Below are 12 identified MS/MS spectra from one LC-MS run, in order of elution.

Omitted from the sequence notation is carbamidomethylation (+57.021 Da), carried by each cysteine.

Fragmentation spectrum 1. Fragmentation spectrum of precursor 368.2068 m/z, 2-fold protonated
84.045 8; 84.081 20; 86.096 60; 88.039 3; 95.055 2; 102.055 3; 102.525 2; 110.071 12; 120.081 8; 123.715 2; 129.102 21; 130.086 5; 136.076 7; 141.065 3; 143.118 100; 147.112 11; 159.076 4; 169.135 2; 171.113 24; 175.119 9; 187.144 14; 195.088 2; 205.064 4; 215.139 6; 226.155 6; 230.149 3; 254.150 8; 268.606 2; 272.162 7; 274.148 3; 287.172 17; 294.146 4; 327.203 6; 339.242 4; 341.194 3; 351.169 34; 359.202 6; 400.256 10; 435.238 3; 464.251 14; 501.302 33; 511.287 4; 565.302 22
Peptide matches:
#1 GLTLGM[Oxidation]K [0.99]
PTMs: oxidation on M6; Molecular formula: C31H58N8O10S; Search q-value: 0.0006; Protein match: DNA-directed RNA polymerase subunit alpha (rpoA, Q1LI63)
Peaks accounted for:
- 143.118: a2+
- 86.096: imm(L/I)
- 351.169: y3+
- 501.302: y5-CH4SO+
- 171.113: b2+
- 565.302: y5+
- 129.102: y1-H2O+
- 84.081: imm(K-NH3)
- 287.172: y3-CH4SO+
- 464.251: y4+
- 187.144: int(LT-CO)
- 147.112: y1+
- 400.256: y4-CH4SO+
- 254.150: b3-H2O+
- 272.162: b3+
- 215.139: int(LT)
- 359.202: precursor-H2O++
- 130.086: y1-NH3+
- 294.146: y2+
- 205.064: int(GM[Oxidation])
- 230.149: y2-CH4SO+
- 274.148: y5-H2O++

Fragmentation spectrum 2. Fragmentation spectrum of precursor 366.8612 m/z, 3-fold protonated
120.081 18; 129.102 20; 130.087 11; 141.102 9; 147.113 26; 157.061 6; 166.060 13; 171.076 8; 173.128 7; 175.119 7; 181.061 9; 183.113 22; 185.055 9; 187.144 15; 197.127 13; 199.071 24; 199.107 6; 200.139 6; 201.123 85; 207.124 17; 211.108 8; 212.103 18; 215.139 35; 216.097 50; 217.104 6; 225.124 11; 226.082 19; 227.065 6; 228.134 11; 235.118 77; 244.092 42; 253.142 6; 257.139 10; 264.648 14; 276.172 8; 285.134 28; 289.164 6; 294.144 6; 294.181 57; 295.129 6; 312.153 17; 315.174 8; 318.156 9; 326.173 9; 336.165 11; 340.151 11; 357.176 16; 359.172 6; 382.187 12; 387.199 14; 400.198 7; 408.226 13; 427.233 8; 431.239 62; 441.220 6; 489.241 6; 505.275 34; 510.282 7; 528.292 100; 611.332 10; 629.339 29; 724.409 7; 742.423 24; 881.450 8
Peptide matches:
#1 VTLNFHPDR [0.90]
PTMs: none; Molecular formula: C49H75N15O14; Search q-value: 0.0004; Protein match: DUF3626 domain-containing protein (Rmet_4616, Q1LEE8)
Peaks accounted for:
- 201.123: b2+
- 183.113: b2-H2O+
- 120.081: imm(F)
- 387.199: y3+
- 336.165: y5++
- 175.119: y1+
- 173.128: a2+
- 441.220: y7-NH3++
Further peaks fit a co-eluting peptide: INELTPHFK [z=3] - y1+ 147.113, b2+ 228.134, y2+ 294.181, b3+ 357.176, y3+ 431.239, y4+ 528.292, y5+ 629.339, y6+ 742.423

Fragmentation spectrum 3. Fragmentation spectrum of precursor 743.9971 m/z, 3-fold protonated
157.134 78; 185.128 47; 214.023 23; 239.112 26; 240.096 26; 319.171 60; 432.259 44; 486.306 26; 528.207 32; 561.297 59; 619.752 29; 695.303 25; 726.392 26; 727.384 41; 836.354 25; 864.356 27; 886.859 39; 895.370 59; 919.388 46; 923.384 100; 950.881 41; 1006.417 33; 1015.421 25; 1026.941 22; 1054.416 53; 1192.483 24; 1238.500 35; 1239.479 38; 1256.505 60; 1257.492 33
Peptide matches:
#1 IAQQGPQNHWM[Oxidation]SCDEIGSR [0.85]
PTMs: oxidation on M11; Molecular formula: C91H140N30O32S2; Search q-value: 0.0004; Protein match: Carbohydrate kinase, PfkB family (Rmet_3069, Q1LIT5)
Peaks accounted for:
- 923.384: y8+
- 157.134: a2+
- 319.171: y3+
- 1256.505: y10+
- 561.297: y5+
- 895.370: y15++
- 185.128: b2+
- 432.259: y4+
- 950.881: y16-NH3++
- 886.859: y15-NH3++
- 1239.479: y10-NH3+
- 1238.500: y10-H2O+
- 1006.417: y9-CH4SO+
- 619.752: y10-H2O++
- 836.354: y7+

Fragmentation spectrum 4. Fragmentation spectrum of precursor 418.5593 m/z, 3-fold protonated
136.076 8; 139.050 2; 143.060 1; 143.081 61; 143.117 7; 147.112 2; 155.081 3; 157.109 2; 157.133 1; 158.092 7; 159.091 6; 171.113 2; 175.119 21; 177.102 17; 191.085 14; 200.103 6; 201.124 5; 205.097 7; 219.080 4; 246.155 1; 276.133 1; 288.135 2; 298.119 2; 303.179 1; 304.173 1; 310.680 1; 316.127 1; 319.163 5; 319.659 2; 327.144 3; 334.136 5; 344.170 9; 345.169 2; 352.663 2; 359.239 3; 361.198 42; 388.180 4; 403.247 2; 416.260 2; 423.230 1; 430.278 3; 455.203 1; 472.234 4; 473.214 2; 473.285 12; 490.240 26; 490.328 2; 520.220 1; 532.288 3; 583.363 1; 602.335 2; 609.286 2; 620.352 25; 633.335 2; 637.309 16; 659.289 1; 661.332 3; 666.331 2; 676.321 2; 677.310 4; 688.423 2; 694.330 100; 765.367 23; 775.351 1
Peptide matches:
#1 RFVEEYALAR [0.90]
PTMs: none; Molecular formula: C57H88N16O16; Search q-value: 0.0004; Protein match: 2-nitropropane dioxygenase, NPD (Rmet_3674, Q1LH30)
Peaks accounted for:
- 175.119: y1+
- 136.076: imm(Y)
- 158.092: y1-NH3+
- 359.239: y3+
- 661.332: b5+
- 430.278: y4+
- 532.288: b4+
- 633.335: a5+
- 157.109: y1-H2O+
- 403.247: b3+
- 246.155: y2+
- 304.173: b2+
Further peaks fit a co-eluting peptide: AAGFEWR [z=2] - b2+ 143.081, b3+ 200.103, y2+ 361.198, y3+ 490.240, y4+ 637.309, y5+ 694.330, y6+ 765.367

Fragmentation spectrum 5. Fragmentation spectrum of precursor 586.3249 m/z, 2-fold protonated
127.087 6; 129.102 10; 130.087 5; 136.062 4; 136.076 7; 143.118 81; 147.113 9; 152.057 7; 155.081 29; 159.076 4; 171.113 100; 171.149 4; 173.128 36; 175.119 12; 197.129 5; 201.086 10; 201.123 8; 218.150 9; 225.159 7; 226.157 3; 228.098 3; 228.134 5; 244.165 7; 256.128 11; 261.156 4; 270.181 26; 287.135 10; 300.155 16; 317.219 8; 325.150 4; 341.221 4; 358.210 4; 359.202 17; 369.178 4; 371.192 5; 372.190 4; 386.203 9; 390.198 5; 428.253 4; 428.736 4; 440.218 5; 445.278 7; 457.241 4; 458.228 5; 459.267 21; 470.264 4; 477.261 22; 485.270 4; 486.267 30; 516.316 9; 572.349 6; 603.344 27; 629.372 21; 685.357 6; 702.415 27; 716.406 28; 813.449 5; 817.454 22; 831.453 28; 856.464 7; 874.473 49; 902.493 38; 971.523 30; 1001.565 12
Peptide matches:
#1 SLPGTSGIGQVR [0.99]
PTMs: none; Molecular formula: C49H86N16O17; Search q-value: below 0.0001; Protein match: Amidophosphoribosyltransferase (purF, Q1LKI9)
Peaks accounted for:
- 874.473: y9+
- 173.128: a2+
- 486.267: y10++
- 971.523: y10+
- 716.406: y7+
- 270.181: a3+
- 477.261: y10-H2O++
- 817.454: y8+
- 629.372: y6+
- 459.267: y4+
- 175.119: y1+
- 256.128: int(PGT)
- 201.123: b2+
- 856.464: y9-H2O+
- 572.349: y5+
- 228.134: int(GIG)
- 428.736: y9-H2O++

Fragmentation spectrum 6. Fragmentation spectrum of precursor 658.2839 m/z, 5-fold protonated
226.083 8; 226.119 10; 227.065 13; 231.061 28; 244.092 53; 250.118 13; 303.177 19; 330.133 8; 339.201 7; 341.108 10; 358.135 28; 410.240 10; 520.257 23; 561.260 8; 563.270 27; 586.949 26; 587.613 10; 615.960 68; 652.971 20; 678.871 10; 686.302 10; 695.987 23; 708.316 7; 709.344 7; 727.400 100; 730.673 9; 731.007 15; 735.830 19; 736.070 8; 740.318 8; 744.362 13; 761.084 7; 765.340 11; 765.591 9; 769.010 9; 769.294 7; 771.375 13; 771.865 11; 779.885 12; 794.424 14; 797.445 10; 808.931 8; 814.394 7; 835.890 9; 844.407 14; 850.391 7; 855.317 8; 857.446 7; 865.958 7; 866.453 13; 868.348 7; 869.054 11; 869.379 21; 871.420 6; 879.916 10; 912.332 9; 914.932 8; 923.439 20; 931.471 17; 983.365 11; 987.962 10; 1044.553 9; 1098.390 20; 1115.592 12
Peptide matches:
#1 DDVESHGDGADSQESAEAAAEEVRRDEEQR [0.99]
PTMs: none; Molecular formula: C127H199N43O60; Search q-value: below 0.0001; Protein match: Translation initiation factor IF-2 (infB, Q1LLR6)
Peaks accounted for:
- 615.960: y16+++
- 244.092: int(DGA)
- 231.061: b2+
- 563.270: y14+++
- 586.949: y15+++
- 520.257: y13+++
- 1098.390: b11+
- 923.439: y16++
- 303.177: y2+
- 731.007: y19+++ M+1
- 844.407: y14++
- 744.362: y12++
- 771.375: y13-NH3++
- 779.885: y13++
- 983.365: b10+
- 869.054: y24+++
- 879.916: y15++
- 987.962: y17++
- 912.332: b9+
- 769.010: y20+++
- 730.673: y19+++
- 835.890: y14-NH3++
- 330.133: b3+
- 855.317: b8+
- 914.932: y16-NH3++
- 561.260: y4+
- 814.394: y6-H2O+
- 871.420: y15-NH3++

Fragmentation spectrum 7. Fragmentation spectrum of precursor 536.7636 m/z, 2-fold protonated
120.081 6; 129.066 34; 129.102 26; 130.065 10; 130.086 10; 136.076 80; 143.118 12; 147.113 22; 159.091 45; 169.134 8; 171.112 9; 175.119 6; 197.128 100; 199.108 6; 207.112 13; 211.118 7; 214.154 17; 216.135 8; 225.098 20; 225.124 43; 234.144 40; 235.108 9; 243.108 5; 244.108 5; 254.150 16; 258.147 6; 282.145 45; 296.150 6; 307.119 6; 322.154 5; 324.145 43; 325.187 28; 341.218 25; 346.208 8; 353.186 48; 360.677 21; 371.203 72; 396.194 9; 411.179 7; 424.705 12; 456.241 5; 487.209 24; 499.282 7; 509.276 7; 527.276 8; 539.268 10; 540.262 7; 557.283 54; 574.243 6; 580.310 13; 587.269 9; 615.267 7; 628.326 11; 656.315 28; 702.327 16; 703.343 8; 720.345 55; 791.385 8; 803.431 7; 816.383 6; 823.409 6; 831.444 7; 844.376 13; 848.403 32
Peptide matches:
#1 [Gln->pyro-Glu]-QIGAYWHSK [0.99]
PTMs: cyclisation to pyroglutamate on the N-terminus; Molecular formula: C51H69N13O13; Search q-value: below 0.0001; Protein match: EF-hand domain-containing protein (Rmet_3579, Q1LHC5)
Peaks accounted for:
- 197.128: a2+
- 136.076: imm(Y)
- 371.203: y3+
- 720.345: y5+
- 557.283: y4+
- 353.186: b4+
- 282.145: b3+
- 159.091: imm(W)
- 225.124: b2+
- 324.145: int(WH)
- 234.144: y2+
- 129.066: int(GA)
- 848.403: y7+
- 325.187: a4+
- 129.102: y1-H2O+
- 487.209: int(YWH)
- 147.113: y1+
- 360.677: y5++
- 225.098: int(HS)
- 702.327: b6+
- 254.150: a3+
- 207.112: b2-H2O+
- 424.705: y7++
- 143.118: int(IG-CO)
- 130.086: y1-NH3+
- 539.268: y4-H2O+
- 396.194: y6++
- 171.112: int(IG)
- 235.108: int(AY)
- 791.385: y6+
- 216.135: y2-H2O+
- 540.262: y4-NH3+
- 411.179: int(WHS)
- 574.243: int(YWHS)
- 296.150: int(WH-CO)
Further peaks fit a co-eluting peptide: ARPMAEMGWAYAQK [z=3] - y3+ 346.208, b4+ 456.241, b5+ 527.276, y5+ 580.310, b6+ 656.315, y7+ 823.409, b8+ 844.376

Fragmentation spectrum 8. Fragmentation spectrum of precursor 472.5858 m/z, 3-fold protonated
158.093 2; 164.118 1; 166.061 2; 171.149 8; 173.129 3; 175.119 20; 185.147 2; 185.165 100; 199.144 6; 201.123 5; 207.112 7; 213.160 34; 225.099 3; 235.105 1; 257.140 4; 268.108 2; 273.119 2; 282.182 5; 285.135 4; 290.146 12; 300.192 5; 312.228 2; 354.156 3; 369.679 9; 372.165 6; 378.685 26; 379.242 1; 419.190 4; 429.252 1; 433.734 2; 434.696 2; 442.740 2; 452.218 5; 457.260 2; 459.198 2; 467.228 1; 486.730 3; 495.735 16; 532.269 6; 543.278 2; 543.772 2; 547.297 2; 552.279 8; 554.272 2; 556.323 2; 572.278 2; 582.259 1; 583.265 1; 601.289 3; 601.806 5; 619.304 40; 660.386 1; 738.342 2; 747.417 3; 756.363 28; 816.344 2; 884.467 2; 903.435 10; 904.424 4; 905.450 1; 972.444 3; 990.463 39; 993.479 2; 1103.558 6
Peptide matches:
#1 FDGLVHSIGFAPR [0.90]
PTMs: none; Molecular formula: C66H98N18O17; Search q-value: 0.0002; Protein match: Enoyl-[acyl-carrier-protein] reductase [NADH] (fabI, Q1LLF0)
Peaks accounted for:
- 756.363: b7+
- 378.685: b7++
- 175.119: y1+
- 369.679: b7-H2O++
- 532.269: b5+
- 747.417: y7+
- 158.093: y1-NH3+
- 884.467: y8+
- 442.740: y8++
- 547.297: y5+
- 433.734: y8-H2O++
- 660.386: y6+
- 235.105: a2+
Further peaks fit a co-eluting peptide: LVVISFHSLEDR [z=3] - b2+ 213.160, y2+ 290.146, b3+ 312.228, y3+ 419.190, y5+ 619.304, y7+ 903.435, y8+ 990.463

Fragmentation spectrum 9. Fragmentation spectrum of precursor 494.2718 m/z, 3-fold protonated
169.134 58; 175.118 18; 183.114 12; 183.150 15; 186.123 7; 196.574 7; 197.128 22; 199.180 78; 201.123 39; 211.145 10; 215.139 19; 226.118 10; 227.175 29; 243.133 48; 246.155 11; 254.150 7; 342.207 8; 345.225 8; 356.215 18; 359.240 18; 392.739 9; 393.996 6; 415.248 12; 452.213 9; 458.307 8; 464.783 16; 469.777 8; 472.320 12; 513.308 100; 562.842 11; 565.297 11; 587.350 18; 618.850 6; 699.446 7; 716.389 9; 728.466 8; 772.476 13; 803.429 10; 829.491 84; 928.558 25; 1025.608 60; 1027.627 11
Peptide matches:
#1 LPPEQLSDELLAR [0.90]
PTMs: none; Molecular formula: C65H109N17O22; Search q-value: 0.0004; Protein match: DNA repair protein RecN (recN, Q1LPP2)
Peaks accounted for:
- 359.240: y3+
- 175.118: y1+
- 183.150: a2+
- 472.320: y4+
- 565.297: b5+
- 246.155: y2+
- 803.429: y7+
- 211.145: b2+
- 716.389: y6+
- 342.207: y3-NH3+

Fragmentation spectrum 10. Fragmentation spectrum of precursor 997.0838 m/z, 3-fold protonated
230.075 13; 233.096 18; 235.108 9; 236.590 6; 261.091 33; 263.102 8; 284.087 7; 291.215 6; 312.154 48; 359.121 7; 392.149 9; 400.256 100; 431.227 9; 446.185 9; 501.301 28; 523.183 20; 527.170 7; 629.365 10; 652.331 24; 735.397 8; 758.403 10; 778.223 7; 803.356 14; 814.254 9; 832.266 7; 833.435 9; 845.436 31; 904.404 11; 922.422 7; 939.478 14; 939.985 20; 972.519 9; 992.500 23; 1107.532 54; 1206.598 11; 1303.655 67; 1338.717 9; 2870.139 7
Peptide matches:
#1 MEFDFGQNDDEGDGEPVDFSEQTPVGK [0.90]
PTMs: none; Molecular formula: C127H181N31O51S; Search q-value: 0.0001; Protein match: DNA topoisomerase (topB, Q1LHD5)
Peaks accounted for:
- 400.256: y4+
- 1303.655: y12+
- 1107.532: y10+
- 312.154: int(PVD)
- 261.091: b2+
- 845.436: y8+
- 501.301: y5+
- 652.331: y12++
- 992.500: y9+
- 523.183: b4+
- 233.096: a2+
- 1206.598: y11+
- 629.365: y6+
- 758.403: y7+
- 446.185: int(SEQT)
- 235.108: int(FS)
- 263.102: int(FD)
- 359.121: int(EGDG)

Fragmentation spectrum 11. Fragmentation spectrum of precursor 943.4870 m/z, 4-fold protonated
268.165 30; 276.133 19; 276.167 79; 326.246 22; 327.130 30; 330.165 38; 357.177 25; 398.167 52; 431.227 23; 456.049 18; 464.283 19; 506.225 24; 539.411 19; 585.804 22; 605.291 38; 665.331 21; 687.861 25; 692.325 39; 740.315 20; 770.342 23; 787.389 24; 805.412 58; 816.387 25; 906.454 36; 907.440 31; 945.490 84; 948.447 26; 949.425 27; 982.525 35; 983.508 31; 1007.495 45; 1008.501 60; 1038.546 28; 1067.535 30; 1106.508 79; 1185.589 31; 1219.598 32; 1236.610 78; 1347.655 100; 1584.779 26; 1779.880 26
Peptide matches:
#1 VILVQNEADVATLDLPNDAPVAYITQTTLSVDDTR [0.90]
PTMs: none; Molecular formula: C164H268N42O59; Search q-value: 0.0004; Protein match: 4-hydroxy-3-methylbut-2-enyl diphosphate reductase (ispH, Q1LFP0)
Peaks accounted for:
- 276.167: y2+
- 1236.610: y11+
- 805.412: y7+
- 398.167: int(PNDA)
- 1007.495: y9+
- 692.325: y6+
- 330.165: int(TLD)
- 605.291: y5+
- 906.454: y8+
- 982.525: b9+
- 1219.598: y11-NH3+
- 983.508: y18++
- 268.165: int(APV)
- 327.130: int(PND)
- 357.177: int(ADVA)
- 506.225: y4+
- 787.389: y7-H2O+
- 431.227: int(PVAY)
- 326.246: b3+

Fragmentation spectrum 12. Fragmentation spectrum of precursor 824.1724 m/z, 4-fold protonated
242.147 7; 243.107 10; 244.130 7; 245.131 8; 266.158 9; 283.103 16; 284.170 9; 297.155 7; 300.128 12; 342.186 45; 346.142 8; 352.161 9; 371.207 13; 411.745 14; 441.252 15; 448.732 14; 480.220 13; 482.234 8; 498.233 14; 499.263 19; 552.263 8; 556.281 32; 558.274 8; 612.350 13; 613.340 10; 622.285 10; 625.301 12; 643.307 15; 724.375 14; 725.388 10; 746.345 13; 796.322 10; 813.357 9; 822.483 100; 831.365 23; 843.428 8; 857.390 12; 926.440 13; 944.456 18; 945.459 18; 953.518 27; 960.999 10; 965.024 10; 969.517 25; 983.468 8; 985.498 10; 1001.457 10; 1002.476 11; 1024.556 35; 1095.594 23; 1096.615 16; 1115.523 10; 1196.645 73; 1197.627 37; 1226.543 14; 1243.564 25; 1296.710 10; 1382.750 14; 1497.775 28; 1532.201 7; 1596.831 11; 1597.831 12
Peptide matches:
#1 GSGPAQADFLGNQIPLMVDSVTAAMPLIQSHK [0.99]
PTMs: none; Molecular formula: C144H233N39O45S2; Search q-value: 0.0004; Protein match: Extra-cytoplasmic Solute Receptor (bug, Q1LIR8)
Peaks accounted for:
- 822.483: y7+
- 1196.645: y11+
- 342.186: y9+++
- 1024.556: y9+
- 556.281: int(PLMVD)
- 1497.775: y14+
- 953.518: y8+
- 1243.564: b13+
- 969.517: y18++
- 831.365: b9+
- 1095.594: y10+
- 499.263: y4+
- 945.459: b10+ M+1
- 944.456: b10+
- 441.252: int(PLMV)
- 643.307: int(PLMVDS)
- 498.233: b6+
- 411.745: y7++
- 1382.750: y13+
- 1226.543: b13-NH3+
- 612.350: y5+
- 926.440: b10-H2O+
- 480.220: b6-H2O+
- 371.207: y3+
- 300.128: int(GNQ)
- 1597.831: y15+ M+1
- 1596.831: y15+
- 1296.710: y24-H2O++
- 1115.523: b12+
- 243.107: int(NQ)
- 960.999: y18-NH3++
- 1001.457: b11+
- 813.357: b9-H2O+
- 284.170: y2+
- 352.161: b5-H2O+
- 482.234: y4-NH3+
- 245.131: int(LM)
- 983.468: b11-H2O+
- 346.142: int(MVD)
- 297.155: int(PAQ)
- 244.130: int(TAA)

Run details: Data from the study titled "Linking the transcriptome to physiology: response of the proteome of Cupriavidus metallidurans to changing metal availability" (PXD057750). Biological source: Cupriavidus metallidurans CH34. Ultrasonication, ultracentrifugation into soluble and membrane fractions, SP3 digestion with trypsin/Lys-C, C18 cleanup; 180 min nanoLC gradient, Orbitrap Exploris 480 with FAIMS, label-free. Experimental condition: medium: Tris-buffered mineral salt medium with sodium gluconate. Protease: trypsin. Run on Orbitrap Exploris 480, fragmented with HCD.